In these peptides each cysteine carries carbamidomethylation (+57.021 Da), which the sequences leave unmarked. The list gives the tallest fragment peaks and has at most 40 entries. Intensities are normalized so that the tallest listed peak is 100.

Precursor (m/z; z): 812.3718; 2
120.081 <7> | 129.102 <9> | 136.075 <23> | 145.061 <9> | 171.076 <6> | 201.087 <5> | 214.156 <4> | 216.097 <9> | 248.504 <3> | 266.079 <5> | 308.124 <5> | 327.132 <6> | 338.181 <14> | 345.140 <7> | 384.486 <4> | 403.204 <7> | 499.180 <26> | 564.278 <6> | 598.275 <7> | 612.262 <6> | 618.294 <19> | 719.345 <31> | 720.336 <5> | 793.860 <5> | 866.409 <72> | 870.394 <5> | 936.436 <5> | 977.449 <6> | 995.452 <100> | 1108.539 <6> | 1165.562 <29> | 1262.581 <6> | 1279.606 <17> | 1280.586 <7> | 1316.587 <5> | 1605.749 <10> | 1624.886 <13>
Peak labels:
* 403.204 = y3+
* 618.294 = y5+
* 719.345 = y6+
* 866.409 = y7+
* 995.452 = y8+
* 1108.539 = y9+
* 1165.562 = y10+
* 1279.606 = y11+
* 145.061 = b2+
* 216.097 = b3+
* 345.140 = b4+
* 977.449 = y8-H2O+
* 1262.581 = y11-NH3+
* 327.132 = b4-H2O+
* 499.180 = b6-NH3+
* 612.262 = b7-NH3+
* 201.087 = internal AE
* 120.081 = imm F
Best candidate: SGAENGLEFTSQNNR
Assignment confidence: confident, 99%
PTMs: none; Formula: C65H102N22O27; Mass error: +0.4 ppm; Cleavages seen: 10 of 14; From protein: RNA-polymerase II-associated protein 3-like C-terminal domain-containing protein (NEMVEDRAFT_v1g248100, A7SYL2); Residues whose order the peaks leave open: S1-G2, S11-Q12, N13-R15

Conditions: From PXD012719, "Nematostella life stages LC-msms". Species sampled: Nematostella vectensis. Proteolysis was carried out with trypsin. Spectra were acquired on Q Exactive. Where isotope peaks gave a fragment's charge, it was converted to its singly charged m/z.